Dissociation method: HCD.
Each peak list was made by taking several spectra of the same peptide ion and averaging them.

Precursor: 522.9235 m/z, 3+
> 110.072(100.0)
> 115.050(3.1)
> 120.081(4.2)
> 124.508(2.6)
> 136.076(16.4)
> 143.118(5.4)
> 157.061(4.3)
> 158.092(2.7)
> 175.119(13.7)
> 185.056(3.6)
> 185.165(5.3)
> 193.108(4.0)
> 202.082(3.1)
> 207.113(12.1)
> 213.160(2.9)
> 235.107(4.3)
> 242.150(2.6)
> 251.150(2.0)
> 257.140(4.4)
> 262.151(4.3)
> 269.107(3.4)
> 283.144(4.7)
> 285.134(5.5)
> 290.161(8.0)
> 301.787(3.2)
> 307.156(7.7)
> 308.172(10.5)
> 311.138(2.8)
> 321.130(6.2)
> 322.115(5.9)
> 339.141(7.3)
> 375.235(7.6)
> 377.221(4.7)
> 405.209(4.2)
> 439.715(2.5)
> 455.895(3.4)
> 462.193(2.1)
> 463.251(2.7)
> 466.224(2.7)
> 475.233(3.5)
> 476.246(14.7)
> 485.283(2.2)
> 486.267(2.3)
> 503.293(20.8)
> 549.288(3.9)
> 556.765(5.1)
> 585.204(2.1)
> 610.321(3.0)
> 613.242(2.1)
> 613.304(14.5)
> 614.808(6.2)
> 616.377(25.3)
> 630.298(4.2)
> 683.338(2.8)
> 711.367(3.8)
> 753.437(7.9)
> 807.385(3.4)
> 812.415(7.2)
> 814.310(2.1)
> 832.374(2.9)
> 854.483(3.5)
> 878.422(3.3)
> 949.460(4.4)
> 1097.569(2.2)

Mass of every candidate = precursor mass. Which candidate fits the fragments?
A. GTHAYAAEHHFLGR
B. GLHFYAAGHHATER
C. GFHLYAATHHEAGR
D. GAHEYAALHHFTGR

B, peptide GLHFYAAGHHATER. Per candidate, the matched b and y ions number 1 for A, 13 for B, 9 for C and 1 for D.

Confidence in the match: almost certain, 99%
What each peak is: imm H at 110.07, imm Y at 136.08, y4 at 476.25, y5 at 613.30, y1 at 175.12, internal YA-CO at 207.11, b3 at 308.17, b3-H2O at 290.16, y5^2 at 307.16, internal HF at 285.13, a2 at 143.12, y10^2 at 556.77, internal FY-CO at 283.14, internal HF-CO at 257.14, y9 at 949.46, internal YA at 235.11, y11^2 at 630.30, y3 at 405.21, imm F at 120.08, y9^2 at 475.23, y7 at 807.39, y8 at 878.42, internal FY at 311.14, y9-H2O^2 at 466.22, y1-NH3 at 158.09, y8^2 at 439.72, internal LH at 251.15